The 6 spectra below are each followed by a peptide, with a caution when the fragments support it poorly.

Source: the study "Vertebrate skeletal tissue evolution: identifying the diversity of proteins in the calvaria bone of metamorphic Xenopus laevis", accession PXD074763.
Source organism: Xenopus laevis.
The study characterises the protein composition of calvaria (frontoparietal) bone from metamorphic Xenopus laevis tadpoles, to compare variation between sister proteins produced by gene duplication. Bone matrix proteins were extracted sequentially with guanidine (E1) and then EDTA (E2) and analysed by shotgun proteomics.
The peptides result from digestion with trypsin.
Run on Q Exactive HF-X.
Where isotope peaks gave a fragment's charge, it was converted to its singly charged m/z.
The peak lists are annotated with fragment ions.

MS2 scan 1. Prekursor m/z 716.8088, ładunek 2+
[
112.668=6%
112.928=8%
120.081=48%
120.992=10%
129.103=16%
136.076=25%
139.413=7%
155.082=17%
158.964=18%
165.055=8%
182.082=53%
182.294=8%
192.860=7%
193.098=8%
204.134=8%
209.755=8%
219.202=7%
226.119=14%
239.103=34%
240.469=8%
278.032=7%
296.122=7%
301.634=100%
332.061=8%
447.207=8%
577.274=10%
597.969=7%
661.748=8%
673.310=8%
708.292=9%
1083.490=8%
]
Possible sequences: no confident match

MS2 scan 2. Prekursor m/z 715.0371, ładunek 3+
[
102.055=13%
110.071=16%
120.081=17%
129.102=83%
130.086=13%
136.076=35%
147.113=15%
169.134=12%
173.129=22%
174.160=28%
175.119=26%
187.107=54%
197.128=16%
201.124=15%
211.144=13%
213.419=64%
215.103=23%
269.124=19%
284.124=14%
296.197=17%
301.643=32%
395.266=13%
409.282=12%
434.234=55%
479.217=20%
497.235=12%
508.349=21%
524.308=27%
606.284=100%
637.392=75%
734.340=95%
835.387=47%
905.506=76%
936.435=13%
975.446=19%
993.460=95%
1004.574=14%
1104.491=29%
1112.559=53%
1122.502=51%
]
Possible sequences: no reliable match

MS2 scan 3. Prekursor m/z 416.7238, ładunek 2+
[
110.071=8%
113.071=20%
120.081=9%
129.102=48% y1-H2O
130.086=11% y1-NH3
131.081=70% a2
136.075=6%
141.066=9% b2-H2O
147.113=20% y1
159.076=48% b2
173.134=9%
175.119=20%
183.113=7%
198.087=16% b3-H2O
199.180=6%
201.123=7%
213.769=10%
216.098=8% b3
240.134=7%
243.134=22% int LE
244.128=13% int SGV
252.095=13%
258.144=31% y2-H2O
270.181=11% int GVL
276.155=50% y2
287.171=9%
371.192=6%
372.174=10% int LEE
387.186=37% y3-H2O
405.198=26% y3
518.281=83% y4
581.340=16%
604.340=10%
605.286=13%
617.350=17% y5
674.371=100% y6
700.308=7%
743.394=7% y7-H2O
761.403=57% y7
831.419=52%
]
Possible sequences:
  ASGVLEEK | very strong

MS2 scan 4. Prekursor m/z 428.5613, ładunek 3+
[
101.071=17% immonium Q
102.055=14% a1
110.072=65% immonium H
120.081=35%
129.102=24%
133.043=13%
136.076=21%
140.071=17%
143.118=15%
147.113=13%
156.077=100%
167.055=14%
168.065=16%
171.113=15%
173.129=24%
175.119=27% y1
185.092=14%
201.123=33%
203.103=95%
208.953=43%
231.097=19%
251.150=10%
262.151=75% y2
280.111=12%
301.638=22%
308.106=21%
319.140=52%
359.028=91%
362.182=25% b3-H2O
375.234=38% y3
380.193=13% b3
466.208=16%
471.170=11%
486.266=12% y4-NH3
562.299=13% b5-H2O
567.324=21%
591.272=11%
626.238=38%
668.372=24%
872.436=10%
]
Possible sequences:
  EIHLSSNQISR | strong
Protein's organism: Xenopus laevis

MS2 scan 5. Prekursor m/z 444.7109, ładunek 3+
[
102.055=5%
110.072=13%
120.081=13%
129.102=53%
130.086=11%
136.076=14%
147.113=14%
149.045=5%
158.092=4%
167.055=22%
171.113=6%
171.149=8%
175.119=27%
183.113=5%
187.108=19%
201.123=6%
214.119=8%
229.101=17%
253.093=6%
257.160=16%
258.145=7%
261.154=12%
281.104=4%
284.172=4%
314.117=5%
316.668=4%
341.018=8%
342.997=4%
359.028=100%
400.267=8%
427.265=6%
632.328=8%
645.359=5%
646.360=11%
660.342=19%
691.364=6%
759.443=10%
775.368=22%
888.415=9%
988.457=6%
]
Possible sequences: no reliable match

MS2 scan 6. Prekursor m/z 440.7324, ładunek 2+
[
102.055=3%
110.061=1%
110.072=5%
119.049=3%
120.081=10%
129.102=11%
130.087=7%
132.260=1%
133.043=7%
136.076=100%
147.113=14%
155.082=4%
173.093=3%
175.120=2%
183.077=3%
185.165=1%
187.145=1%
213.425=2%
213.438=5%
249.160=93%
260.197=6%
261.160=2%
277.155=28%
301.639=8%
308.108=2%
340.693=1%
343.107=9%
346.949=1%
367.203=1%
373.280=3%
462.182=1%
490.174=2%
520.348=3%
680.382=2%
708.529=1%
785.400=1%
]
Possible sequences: unidentified